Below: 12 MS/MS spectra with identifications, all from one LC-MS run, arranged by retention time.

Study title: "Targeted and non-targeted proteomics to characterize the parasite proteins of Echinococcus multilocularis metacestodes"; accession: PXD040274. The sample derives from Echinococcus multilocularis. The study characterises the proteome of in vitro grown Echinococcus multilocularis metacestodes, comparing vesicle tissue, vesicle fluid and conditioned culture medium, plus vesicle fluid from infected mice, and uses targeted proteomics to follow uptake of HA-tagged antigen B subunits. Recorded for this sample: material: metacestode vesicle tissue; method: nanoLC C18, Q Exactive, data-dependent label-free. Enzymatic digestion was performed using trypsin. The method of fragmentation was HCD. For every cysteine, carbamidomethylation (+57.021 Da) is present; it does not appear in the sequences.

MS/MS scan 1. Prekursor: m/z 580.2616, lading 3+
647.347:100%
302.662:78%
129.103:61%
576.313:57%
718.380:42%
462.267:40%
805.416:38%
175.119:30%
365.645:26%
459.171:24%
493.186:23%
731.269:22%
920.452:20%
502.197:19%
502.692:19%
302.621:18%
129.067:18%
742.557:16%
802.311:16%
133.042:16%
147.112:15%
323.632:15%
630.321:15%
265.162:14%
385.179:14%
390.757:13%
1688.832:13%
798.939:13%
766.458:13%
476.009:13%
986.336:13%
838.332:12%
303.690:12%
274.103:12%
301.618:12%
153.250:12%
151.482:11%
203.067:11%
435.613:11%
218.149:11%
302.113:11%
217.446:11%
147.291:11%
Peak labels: 129.07 = internal GA | 133.04 = imm(C(cam)) | 175.12 = y1 | 203.07 = internal DS | 274.10 = internal ADS | 301.62 = b5-H2O++ | 302.11 = b5-NH3++ | 365.65 = b7-H2O++ | 385.18 = b3-H2O | 459.17 = b9-NH3++ | 462.27 = y4 | 502.20 = b10-H2O++ | 502.69 = b10-NH3++ | 576.31 = y5 | 630.32 = y6-NH3 | 647.35 = y6 | 718.38 = y7 | 731.27 = b7-NH3 | 802.31 = b8-NH3 | 805.42 = y8 | 920.45 = y9
Potential peptides:
#1 QHHCGAGADSAANSSLR - 90%
Calculated monoisotopic mass: 1737.7601 Da
Precursor error: +1.6 ppm
Bond coverage: 7 of 16
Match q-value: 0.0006
Protein: Ankyrin: unc (EmuJ_001107000, A0A068YJ55)
Order not shown by the fragments: Q1-A8, S14-L16

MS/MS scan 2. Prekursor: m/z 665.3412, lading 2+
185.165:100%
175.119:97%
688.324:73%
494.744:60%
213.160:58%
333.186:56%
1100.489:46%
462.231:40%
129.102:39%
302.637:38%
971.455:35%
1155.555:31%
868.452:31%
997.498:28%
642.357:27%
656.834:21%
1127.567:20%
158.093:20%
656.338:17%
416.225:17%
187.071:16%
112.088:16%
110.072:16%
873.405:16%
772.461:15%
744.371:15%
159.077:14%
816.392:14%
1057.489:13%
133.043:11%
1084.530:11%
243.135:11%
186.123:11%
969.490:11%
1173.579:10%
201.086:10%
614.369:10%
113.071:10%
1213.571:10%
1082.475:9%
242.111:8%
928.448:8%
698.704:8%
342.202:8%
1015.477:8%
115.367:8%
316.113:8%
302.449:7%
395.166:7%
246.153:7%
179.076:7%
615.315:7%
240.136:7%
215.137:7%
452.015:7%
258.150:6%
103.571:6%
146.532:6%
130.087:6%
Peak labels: 112.09 = imm(R-NH3) | 158.09 = y1-NH3 | 159.08 = internal SA | 175.12 = y1 | 185.17 = a2 | 187.07 = internal EG | 213.16 = b2 | 215.14 = internal LE-CO | 243.14 = internal LE | 246.15 = y2 | 333.19 = y3 | 342.20 = b3 | 462.23 = y4 | 494.74 = y9++ | 642.36 = b6 | 656.34 = p-H2O++ | 656.83 = p-NH3++ | 688.32 = y6 | 868.45 = b8 | 971.46 = y9-NH3 | 997.50 = b9 | 1084.53 = b10 | 1100.49 = y10-NH3 | 1127.57 = a11 | 1155.56 = b11 | 1213.57 = y11-NH3
Potential peptides:
#1 VLEGSRPEESAR - 99%
Calculated monoisotopic mass: 1328.6684 Da
Precursor error: -0.4 ppm
Bond coverage: 7 of 11
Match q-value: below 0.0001
Protein: Gamma-soluble NSF attachment protein (EmuJ_000924400, A0A068Y9T7)
Order not shown by the fragments: V1-L2, G4-R6, P7-E8

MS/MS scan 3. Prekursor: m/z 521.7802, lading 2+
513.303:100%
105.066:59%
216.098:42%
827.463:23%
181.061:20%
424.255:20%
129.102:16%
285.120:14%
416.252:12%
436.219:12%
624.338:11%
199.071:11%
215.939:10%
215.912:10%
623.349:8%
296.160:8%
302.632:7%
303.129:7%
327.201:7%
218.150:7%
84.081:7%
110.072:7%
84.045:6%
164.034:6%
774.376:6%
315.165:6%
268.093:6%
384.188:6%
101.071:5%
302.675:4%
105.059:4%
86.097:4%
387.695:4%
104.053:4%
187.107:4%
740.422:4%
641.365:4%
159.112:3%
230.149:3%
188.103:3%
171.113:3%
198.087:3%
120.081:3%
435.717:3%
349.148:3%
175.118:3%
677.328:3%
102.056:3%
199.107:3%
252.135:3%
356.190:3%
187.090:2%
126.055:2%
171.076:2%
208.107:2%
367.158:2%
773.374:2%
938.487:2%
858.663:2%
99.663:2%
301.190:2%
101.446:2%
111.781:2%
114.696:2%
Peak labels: 84.05 = imm(Q-NH3) | 84.08 = imm(K-NH3) | 101.07 = imm(Q) | 159.11 = internal SV-CO | 171.11 = internal PT-CO | 187.11 = internal SV | 188.10 = a2 | 198.09 = b2-H2O | 199.07 = b2-NH3 | 199.11 = internal PT | 216.10 = b2 | 218.15 = y2 | 230.15 = internal TK | 285.12 = b3-H2O | 296.16 = internal PPT | 301.19 = y3-H2O | 303.13 = b3 | 315.17 = internal QSV | 327.20 = internal PTK | 384.19 = b4-H2O | 416.25 = y4 | 424.26 = internal PPTK | 513.30 = y5 | 623.35 = y6-H2O | 624.34 = y6-NH3 | 641.37 = y6 | 740.42 = y7 | 827.46 = y8 | 938.49 = y9-NH3
Potential peptides:
#1 SQSVQPPTKA - 99%
Calculated monoisotopic mass: 1041.5455 Da
Precursor error: +0.4 ppm
Bond coverage: 6 of 9
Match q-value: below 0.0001
Protein: Ubiquitin carboxyl-terminal hydrolase (EmuJ_000141500, A0A077RCZ1)
Order not shown by the fragments: S1-Q2, P7-T8, K9-A10

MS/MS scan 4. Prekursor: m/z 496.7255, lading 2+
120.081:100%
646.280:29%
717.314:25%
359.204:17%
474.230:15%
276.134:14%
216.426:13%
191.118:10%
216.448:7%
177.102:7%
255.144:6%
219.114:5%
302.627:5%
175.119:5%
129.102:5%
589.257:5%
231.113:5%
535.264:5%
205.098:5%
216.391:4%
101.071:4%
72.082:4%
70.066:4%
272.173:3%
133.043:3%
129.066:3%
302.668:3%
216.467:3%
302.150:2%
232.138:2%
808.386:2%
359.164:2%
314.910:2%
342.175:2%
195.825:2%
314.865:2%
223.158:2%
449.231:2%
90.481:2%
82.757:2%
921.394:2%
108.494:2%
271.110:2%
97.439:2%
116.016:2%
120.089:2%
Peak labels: 70.07 = imm(P) | 101.07 = a2 | 120.08 = imm(F) | 129.07 = b2 | 175.12 = y1 | 177.10 = internal GF-CO | 191.12 = internal FA-CO | 205.10 = internal GF | 219.11 = internal FA | 255.14 = y2-NH3 | 272.17 = y2 | 276.13 = b3 | 342.18 = y3-NH3 | 359.16 = y7++ | 359.20 = y3 | 474.23 = y4 | 589.26 = y5 | 646.28 = y6 | 717.31 = y7 | 921.39 = y9
Potential peptides:
#1 AGFAGDDSPR - 99%
Calculated monoisotopic mass: 991.4359 Da
Precursor error: +0.5 ppm
Bond coverage: 9 of 9
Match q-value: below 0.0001
Order not shown by the fragments: none

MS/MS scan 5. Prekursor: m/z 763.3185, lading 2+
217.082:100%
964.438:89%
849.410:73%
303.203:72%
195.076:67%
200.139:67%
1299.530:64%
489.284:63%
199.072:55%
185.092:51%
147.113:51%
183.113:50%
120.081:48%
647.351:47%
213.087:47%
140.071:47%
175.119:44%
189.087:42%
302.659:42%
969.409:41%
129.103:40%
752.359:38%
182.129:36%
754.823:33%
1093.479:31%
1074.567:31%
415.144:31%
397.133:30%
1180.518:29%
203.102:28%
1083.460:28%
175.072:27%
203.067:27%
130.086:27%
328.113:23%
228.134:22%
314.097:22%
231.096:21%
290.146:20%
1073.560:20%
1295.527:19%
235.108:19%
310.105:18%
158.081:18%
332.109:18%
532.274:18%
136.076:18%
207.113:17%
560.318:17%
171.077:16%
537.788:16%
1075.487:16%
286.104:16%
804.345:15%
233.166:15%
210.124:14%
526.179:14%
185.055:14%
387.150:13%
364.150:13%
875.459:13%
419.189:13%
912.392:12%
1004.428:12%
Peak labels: 129.10 = y1-H2O | 130.09 = y1-NH3 | 147.11 = y1 | 203.10 = a2 | 213.09 = b2-H2O | 231.10 = b2 | 303.20 = y3 | 314.10 = internal DSE-H2O | 328.11 = b3-H2O | 332.11 = internal DSE | 415.14 = b4-H2O | 489.28 = y4 | 560.32 = y5 | 647.35 = y6 | 849.41 = y8 | 964.44 = y9 | 1093.48 = y10 | 1180.52 = y11 | 1295.53 = y12
Potential peptides:
#1 ETDSEDSDSAWGVK - 99%
Calculated monoisotopic mass: 1524.6216 Da
Precursor error: +0.5 ppm
Bond coverage: 10 of 13
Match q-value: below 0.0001
Protein: Arp2/3 complex 41 kDa subunit (A0A068Y946)
Order not shown by the fragments: E1-T2, S7-D8, G12-V13
Likely also present: QVSENGCGYLEDR/2 at m/z 763.83, with 175.12 = y1 | 228.13 = b2 | 290.15 = y2 | 419.19 = y3 | 532.27 = y4 | 752.36 = y6 | 912.39 = y7 | 969.41 = y8 | 1299.53 = y11

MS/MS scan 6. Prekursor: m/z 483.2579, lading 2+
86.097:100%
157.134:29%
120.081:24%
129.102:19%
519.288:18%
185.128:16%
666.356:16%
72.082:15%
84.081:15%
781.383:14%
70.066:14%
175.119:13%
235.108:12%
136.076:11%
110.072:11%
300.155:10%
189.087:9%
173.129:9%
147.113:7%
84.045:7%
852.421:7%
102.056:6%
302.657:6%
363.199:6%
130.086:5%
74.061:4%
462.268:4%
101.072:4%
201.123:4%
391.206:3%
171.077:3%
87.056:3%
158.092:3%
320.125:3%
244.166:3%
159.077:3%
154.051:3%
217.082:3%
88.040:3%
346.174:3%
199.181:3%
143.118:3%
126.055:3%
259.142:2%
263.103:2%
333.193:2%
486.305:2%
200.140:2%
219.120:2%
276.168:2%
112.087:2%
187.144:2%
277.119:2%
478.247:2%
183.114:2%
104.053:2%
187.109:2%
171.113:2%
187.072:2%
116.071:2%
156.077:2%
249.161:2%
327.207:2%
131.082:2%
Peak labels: 72.08 = imm(V) | 74.06 = imm(T) | 86.10 = imm(L/I) | 88.04 = imm(D) | 112.09 = imm(R-NH3) | 120.08 = imm(F) | 157.13 = a2 | 158.09 = y1-NH3 | 159.08 = internal AD-CO | 171.08 = internal ST-H2O | 175.12 = y1 | 185.13 = b2 | 187.07 = internal AD | 187.11 = internal VS | 189.09 = internal ST | 235.11 = internal DF-CO | 259.14 = y2-NH3 | 263.10 = internal DF | 276.17 = y2 | 300.16 = b3 | 320.13 = internal DFG | 346.17 = y3-NH3 | 363.20 = y3 | 462.27 = y4 | 519.29 = y5 | 666.36 = y6 | 781.38 = y7 | 852.42 = y8
Potential peptides:
#1 LADFGVSTR - 99%
Calculated monoisotopic mass: 964.4978 Da
Precursor error: +3.6 ppm
Bond coverage: 8 of 8
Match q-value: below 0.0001
Protein: STE20 serine:threonine protein kinase (EmuJ_001193000, A0A068Y0R9)
Order not shown by the fragments: none

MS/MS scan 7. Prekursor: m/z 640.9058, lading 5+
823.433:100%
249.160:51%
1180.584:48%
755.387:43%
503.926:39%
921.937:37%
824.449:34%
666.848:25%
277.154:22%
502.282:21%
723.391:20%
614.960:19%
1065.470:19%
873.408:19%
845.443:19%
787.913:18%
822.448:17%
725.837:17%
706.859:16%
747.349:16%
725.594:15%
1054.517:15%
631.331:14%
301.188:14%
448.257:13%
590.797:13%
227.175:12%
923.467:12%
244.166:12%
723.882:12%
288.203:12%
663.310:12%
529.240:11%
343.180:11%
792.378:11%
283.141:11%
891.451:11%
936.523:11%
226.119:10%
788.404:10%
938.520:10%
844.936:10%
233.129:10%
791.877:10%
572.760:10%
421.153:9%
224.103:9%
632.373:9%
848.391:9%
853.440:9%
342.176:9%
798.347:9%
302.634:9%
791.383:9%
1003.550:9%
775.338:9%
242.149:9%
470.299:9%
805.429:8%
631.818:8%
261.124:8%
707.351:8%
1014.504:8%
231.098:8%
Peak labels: 244.17 = y2 | 301.19 = y3 | 448.26 = y4 | 590.80 = y10++ | 614.96 = y15+++ | 632.37 = y6 | 791.88 = y13++ | 792.38 = y13++ isotope | 873.41 = y14++ | 921.94 = y15++ | 1014.50 = y17++ | 1180.58 = y10
Potential peptides:
#1 TLSPGQHAEHDGKPYCNKPCYQALFGPK - 90%
Calculated monoisotopic mass: 3199.4968 Da
Precursor error: -1.3 ppm
Bond coverage: 9 of 27
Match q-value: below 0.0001
Protein: Cysteine rich protein 1 (A0A068Y999)
Order not shown by the fragments: T1-D11, G12-K13, C16-K18, P19-Q22, A23-L24, P27-K28

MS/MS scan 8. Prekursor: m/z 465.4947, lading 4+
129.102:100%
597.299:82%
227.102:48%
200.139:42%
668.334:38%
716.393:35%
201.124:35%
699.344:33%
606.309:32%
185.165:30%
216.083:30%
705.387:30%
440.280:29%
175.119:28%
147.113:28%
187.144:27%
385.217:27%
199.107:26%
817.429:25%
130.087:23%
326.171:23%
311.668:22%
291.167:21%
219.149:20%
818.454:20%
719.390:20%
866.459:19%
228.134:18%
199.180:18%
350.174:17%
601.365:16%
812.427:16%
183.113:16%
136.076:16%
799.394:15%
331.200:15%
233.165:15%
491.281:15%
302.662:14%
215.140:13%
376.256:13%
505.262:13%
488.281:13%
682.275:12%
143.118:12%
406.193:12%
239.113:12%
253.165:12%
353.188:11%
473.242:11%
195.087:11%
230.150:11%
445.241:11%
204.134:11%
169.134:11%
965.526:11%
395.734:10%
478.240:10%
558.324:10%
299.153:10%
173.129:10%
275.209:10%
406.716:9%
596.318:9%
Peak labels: 129.10 = y1-H2O | 130.09 = y1-NH3 | 147.11 = y1 | 253.17 = b2-NH3 | 275.21 = y2 | 299.15 = b5++ | 326.17 = internal PEV | 376.26 = y3 | 385.22 = b3 | 473.24 = internal PEVF | 491.28 = y4 | 596.32 = y10++ | 597.30 = b5 | 606.31 = y5 | 668.33 = b6 | 719.39 = y6 | 866.46 = y7 | 965.53 = y8
Potential peptides:
#1 IRDPDAPEVFIDDTKK - 99%
Calculated monoisotopic mass: 1857.9472 Da
Precursor error: +1.3 ppm
Bond coverage: 11 of 15
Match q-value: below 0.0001
Protein: Aryl hydrocarbon receptor interacting (EmuJ_000202000, A0A087W0W7)
Order not shown by the fragments: I1-D3, P4-D5, P7-E8
Likely also present: EKTHINLIVIGHVDSGK/4 at m/z 465.77, with 204.13 = y2 | 291.17 = y3 | 406.19 = y4 | 505.26 = y5 | 699.34 = y7 | 812.43 = y8

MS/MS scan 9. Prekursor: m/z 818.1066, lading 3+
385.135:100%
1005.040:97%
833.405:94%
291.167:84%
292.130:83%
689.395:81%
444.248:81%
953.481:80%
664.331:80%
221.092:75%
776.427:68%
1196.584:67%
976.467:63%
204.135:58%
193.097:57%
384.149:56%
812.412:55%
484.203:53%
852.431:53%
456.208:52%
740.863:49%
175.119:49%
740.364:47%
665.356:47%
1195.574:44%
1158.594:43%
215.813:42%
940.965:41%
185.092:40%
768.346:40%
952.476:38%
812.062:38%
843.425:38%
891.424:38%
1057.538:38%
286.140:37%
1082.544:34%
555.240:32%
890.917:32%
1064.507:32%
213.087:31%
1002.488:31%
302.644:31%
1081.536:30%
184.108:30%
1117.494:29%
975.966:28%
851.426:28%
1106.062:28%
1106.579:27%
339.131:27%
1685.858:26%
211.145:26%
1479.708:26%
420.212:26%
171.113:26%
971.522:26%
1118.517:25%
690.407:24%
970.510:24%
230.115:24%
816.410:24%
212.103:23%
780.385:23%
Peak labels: 286.14 = internal GLD | 444.25 = b4 | 689.40 = y6 | 776.43 = y7 | 843.43 = y16++ | 953.48 = y9-NH3 | 970.51 = y9 | 1005.04 = y19++ | 1057.54 = y10 | 1106.06 = y21++ | 1158.59 = y11 | 1685.86 = y16
Potential peptides:
#1 KLSDPLIGLDELTSGHSPSTTRK - 90%
Calculated monoisotopic mass: 2451.2969 Da
Precursor error: +0.4 ppm
Bond coverage: 8 of 22
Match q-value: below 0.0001
Protein: Reticulocalbin-3 (EmuJ_000245300, A0A087W263)
Order not shown by the fragments: K1-L2, S3-D4, P5-I7, G8-L12, G15-H16, P18-K23

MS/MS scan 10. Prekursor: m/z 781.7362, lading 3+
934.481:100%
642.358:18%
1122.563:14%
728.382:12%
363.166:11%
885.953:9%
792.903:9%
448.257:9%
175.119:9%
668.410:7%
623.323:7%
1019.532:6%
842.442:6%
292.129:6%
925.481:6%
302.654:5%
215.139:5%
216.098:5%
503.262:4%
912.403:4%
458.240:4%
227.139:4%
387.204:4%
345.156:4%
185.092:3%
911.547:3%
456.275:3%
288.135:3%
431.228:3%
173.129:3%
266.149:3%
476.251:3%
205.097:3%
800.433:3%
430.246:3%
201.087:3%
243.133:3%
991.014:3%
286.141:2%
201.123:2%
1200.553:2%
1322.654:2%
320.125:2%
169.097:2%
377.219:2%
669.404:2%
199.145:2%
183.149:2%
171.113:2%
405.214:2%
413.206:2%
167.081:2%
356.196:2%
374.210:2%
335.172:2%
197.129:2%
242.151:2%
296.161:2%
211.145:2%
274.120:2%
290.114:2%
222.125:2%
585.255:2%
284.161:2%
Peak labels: 167.08 = internal PS-H2O | 171.11 = internal GL | 173.13 = internal IS-CO | 175.12 = y1 | 183.15 = internal LP-CO | 185.09 = internal PS | 201.09 = internal AE | 201.12 = internal IS | 205.10 = internal FG | 211.15 = internal LP | 266.15 = internal PSV-H2O | 274.12 = internal SFG-H2O | 284.16 = internal PSV | 286.14 = internal VEG | 288.14 = b3-H2O | 292.13 = internal SFG | 335.17 = a4 | 345.16 = b4-H2O | 363.17 = b4 | 405.21 = internal SFGL | 413.21 = internal PSVE | 448.26 = a5 | 456.28 = y8++ | 458.24 = b5-H2O | 476.25 = b5 | 585.26 = internal PSVEGD | 642.36 = y12++ | 668.41 = y6 | 728.38 = y14++ | 792.90 = y15++ | 842.44 = y16++ | 885.95 = y17++ | 911.55 = y8 | 925.48 = y18-H2O++ | 934.48 = y18++ | 991.01 = y19++ | 1019.53 = y20++
Potential peptides:
#1 ASFGLPSVEGDTAAESRPPISVR - 99%
Calculated monoisotopic mass: 2342.1866 Da
Precursor error: +0.1 ppm
Bond coverage: 11 of 22
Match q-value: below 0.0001
Protein: Clathrin coat assembly protein ap 1 (EmuJ_000044900, A0A087VWU2)
Order not shown by the fragments: A1-F3, G10-D11, T12-E15, S16-R17, P18-V22

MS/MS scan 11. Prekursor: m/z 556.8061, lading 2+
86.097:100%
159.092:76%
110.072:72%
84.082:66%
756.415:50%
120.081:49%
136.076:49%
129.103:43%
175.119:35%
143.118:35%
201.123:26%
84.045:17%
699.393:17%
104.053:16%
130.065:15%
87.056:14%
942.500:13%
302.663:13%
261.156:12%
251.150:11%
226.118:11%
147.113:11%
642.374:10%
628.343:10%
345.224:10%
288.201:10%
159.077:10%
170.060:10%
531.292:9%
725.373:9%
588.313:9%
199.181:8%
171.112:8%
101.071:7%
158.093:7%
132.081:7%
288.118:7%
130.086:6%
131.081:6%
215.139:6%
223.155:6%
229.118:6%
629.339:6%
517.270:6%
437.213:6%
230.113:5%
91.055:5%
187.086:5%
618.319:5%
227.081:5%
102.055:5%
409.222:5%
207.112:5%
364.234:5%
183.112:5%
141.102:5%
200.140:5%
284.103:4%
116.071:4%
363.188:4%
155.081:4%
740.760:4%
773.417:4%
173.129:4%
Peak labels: 86.10 = imm(L/I) | 143.12 = a2 | 158.09 = y1-NH3 | 159.09 = imm(W) | 171.11 = b2 | 175.12 = y1 | 226.12 = internal GPA | 288.20 = y2 | 642.37 = y5 | 699.39 = y6 | 756.42 = y7 | 942.50 = y8
Potential peptides:
#1 GIWGGPAWLR - 99%
Calculated monoisotopic mass: 1111.5927 Da
Precursor error: +4.4 ppm
Bond coverage: 6 of 9
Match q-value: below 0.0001
Protein: Sulfide:quinone oxidoreductase, mitochondrial (EmuJ_001157900, A0A068YGQ7)
Order not shown by the fragments: G1-I2, P6-W8

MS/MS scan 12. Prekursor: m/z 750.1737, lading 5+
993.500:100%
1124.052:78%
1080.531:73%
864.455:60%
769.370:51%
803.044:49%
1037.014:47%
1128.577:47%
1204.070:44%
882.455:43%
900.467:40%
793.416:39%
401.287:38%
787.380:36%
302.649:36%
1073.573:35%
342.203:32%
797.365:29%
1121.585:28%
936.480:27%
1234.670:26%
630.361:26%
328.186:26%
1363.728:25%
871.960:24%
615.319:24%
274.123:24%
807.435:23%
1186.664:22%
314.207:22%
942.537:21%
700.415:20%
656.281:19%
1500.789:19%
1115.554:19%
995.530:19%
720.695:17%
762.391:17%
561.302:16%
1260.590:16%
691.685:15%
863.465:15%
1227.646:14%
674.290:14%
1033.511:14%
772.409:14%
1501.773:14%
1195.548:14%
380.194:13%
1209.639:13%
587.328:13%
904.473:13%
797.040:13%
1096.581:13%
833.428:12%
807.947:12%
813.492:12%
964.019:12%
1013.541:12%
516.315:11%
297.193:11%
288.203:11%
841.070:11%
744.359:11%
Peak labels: 274.12 = internal IC | 288.20 = y2 | 328.19 = internal IDV | 342.20 = internal LID | 380.19 = internal EIH | 401.29 = y3 | 516.32 = y4 | 561.30 = y9++ | 630.36 = y5 | 656.28 = b7-H2O | 674.29 = b7 | 691.69 = y17+++ | 720.70 = y18+++ | 769.37 = b8-H2O | 787.38 = b8 | 793.42 = y6 | 803.04 = y20+++ | 807.44 = y13++ | 864.46 = y7 | 871.96 = y14++ | 882.46 = b9-H2O | 900.47 = b9 | 936.48 = y15++ | 993.50 = y8 | 995.53 = b10-H2O | 1013.54 = b10 | 1037.01 = y17++ | 1080.53 = y18++ | 1115.55 = y19-NH3++ | 1121.59 = y9 | 1124.05 = y19++ | 1128.58 = b11 | 1195.55 = y20-NH3++ | 1204.07 = y20++ | 1209.64 = b12-H2O | 1227.65 = b12 | 1234.67 = y10 | 1260.59 = y21++ | 1363.73 = y11 | 1500.79 = b14
Potential peptides:
#1 GLGTDETILIDVICSSSNEEIHELKEAYNDILR - 99%
Calculated monoisotopic mass: 3745.8357 Da
Precursor error: -0.9 ppm
Bond coverage: 23 of 32
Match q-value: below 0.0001
Protein: Annexin (EmuJ_000244000, A0A087W210)
Order not shown by the fragments: G1-T7, S17-N18, I21-H22, L32-R33